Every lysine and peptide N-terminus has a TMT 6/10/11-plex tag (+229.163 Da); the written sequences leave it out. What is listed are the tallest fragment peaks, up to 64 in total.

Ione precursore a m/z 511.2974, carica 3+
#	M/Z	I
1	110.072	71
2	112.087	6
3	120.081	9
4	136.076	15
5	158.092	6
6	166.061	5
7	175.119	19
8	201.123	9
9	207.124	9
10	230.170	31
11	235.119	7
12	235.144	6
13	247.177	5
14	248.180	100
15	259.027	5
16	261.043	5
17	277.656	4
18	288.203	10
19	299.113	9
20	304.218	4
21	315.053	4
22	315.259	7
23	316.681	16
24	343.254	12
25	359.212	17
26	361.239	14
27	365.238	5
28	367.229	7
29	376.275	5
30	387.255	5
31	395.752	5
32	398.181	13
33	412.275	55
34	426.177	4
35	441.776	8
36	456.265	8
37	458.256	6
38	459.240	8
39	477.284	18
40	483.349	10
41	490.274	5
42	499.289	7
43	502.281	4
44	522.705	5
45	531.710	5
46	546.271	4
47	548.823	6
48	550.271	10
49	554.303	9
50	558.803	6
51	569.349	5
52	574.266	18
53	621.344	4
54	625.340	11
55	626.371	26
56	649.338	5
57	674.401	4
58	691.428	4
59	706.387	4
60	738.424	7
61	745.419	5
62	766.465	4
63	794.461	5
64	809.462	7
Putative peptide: EPLGPALAHEIR
Reliability: 99%
Alternative assignments: none in contention
PTMs: only the fixed ones | Formula: C66[13C]4H115N18[15N]O19 | Monoisotopic mass: 1530.8721 Da | Cleavages seen: 10 of 11 | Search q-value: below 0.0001 | Species: Equus caballus | Observed mass: 1530.870 Da
Fragment ions: immonium H = 110.072; immonium R-NH3 = 112.087; y1-NH3 = 158.092; y1 = 175.119; intact tag = 230.170; y4^2 = 277.656; y2 = 288.203; b1 = 359.212; b2 = 456.265; internal PALAH = 490.274; y4 = 554.303; b3 = 569.349; y5 = 625.340; b4 = 626.371; y6 = 738.424; a6 = 766.465; b6 = 794.461; y7 = 809.462

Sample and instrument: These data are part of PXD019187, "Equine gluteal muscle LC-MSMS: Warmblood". The sample originates from Equus caballus. Experimental condition: strain: Warmblood; material: gluteus medius muscle; mixed groups: myofibrillar myopathy and control horses in one TMT10 set; extract: RIPA buffer protein extract, tryptic peptides. Digested with trypsin. What were the spectra measured on? Q Exactive HF.